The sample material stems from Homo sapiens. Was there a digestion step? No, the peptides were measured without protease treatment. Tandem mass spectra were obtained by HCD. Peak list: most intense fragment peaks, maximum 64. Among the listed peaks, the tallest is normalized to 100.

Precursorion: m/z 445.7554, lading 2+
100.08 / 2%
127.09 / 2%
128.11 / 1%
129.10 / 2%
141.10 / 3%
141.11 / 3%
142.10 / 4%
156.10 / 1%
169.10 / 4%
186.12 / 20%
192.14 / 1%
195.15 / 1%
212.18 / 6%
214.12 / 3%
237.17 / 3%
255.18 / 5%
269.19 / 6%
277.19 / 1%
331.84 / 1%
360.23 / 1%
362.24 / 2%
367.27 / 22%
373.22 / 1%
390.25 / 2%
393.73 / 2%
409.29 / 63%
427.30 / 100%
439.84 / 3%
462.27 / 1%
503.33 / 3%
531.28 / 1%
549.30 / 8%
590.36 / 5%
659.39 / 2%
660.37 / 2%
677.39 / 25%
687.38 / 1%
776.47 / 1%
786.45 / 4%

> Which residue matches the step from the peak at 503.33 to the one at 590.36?
The gap equals 87.03 and corresponds to serine (S), which has a residue mass of 87.03.

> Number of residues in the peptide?
8 residues.

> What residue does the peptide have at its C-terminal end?
K, lysine.

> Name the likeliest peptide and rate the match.
NVSSISRK (0.99)

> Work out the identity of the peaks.
y1-H2O+: 129.10
a2+: 186.12
b2+: 214.12
y3-NH3+: 373.22
y3+: 390.25
y4+: 503.33
y5+: 590.36
y6-H2O+: 659.39
y6-NH3+: 660.37
y6+: 677.39
y7+: 776.47

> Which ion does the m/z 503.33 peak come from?
m/z 503.33 = y4+; the last 4 residues (ISRK), charge 1+.